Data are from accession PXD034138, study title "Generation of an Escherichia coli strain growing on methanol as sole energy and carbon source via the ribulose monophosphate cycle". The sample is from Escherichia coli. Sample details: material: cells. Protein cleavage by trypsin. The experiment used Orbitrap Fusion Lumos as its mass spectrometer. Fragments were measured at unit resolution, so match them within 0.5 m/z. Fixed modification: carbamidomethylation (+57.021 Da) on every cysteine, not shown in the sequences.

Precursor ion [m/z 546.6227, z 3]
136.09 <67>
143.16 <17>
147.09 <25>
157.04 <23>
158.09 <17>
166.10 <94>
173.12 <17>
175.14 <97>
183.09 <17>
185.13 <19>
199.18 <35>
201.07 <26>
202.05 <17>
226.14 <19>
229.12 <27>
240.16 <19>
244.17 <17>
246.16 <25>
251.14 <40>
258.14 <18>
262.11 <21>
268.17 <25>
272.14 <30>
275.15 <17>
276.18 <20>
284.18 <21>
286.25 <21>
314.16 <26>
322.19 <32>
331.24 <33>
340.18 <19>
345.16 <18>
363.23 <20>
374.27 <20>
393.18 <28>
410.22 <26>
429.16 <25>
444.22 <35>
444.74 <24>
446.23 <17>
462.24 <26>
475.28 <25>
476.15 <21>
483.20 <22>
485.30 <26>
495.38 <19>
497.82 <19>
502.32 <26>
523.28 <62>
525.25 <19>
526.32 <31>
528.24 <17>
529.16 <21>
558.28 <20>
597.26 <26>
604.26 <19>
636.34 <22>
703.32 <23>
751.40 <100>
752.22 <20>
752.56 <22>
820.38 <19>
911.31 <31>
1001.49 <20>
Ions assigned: 175.14 y(1) | 331.24 y(2) | 166.10 y(2)++ | 446.23 y(3) | 272.14 y(4)++ | 444.22 y(7)++ | 558.28 y(9)++ | 268.17 b(2) | 410.22 b(4) | 523.28 b(5) | 262.11 b(5)++ | 636.34 b(6) | 751.40 b(7) | 911.31 b(8) | 314.16 y(2)-NH3 | 525.25 y(4)-H2O | 526.32 y(4)-NH3 | 251.14 b(2)-NH3 | 322.19 b(3)-NH3 | 393.18 b(4)-NH3 | 240.16 a(2) | 597.26 y(5)-NH3 or b(11)++ | 752.22 b(7) iso1
Best hit: [Gln->pyro-Glu]-QRAALIDCLAPDRR
Assignment confidence: very high
PTMs: cyclisation to pyroglutamate on the N-terminus; Elemental formula: C68H116N24O21S; Precursor mass error: -0.3 ppm; Cleavages seen: 10 of 13; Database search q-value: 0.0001; From protein: Outer membrane protein A (ompA, P0A911); Residues: 316-329; Species: Escherichia coli; Precursor neutral mass: 1636.846 Da